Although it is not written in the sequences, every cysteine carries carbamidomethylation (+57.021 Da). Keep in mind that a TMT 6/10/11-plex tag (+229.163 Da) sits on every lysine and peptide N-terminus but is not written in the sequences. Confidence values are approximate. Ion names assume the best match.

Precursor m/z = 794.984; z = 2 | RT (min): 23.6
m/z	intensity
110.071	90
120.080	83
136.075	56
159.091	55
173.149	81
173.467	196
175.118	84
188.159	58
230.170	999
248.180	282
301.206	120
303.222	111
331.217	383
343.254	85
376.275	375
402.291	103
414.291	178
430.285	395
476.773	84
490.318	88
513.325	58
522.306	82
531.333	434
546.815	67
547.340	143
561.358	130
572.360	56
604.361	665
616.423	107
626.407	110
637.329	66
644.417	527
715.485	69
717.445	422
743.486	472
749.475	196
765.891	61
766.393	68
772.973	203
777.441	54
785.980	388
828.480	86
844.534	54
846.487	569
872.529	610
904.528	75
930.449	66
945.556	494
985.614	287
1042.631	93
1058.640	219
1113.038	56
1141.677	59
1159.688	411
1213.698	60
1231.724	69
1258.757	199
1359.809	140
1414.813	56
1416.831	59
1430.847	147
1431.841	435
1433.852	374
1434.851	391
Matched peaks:
- y1, 376.275
- y2, 490.318
- y3, 547.340
- y4, 604.361
- y5, 717.445
- y6, 846.487
- y7, 945.556
- y8, 1058.640
- y9, 1159.688
- y10, 1258.757
- b1, 331.217
- b2, 430.285
- b3, 531.333
- b4, 644.417
- b5, 743.486
- b6, 872.529
- b7, 985.614
- b8, 1042.631
- b10, 1213.698
- y6-H2O, 828.480
- y9-H2O, 1141.677
- b3-H2O, 513.325
- b4-H2O, 626.407
- a1, 303.222
- a2, 402.291
- a4, 616.423
- a6, 844.534
- prec-H2O²⁺, 785.980
- tag ion, 230.170
Proposed peptide: TVTLVEIGGNK [secure]
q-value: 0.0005 | Residues whose order the peaks leave open: none

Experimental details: In terms of species, the sample is from Thermochaetoides thermophila. Sample details: strain: CGMCC 3.17990; material: mycelium; medium: CCM medium; time: 3 days growth; temperature: 30, 50 and 55 °C mixed in one TMT set; fraction: 12. Protein cleavage by trypsin. Tandem mass spectra were obtained on Q Exactive Plus by means of HCD fragmentation.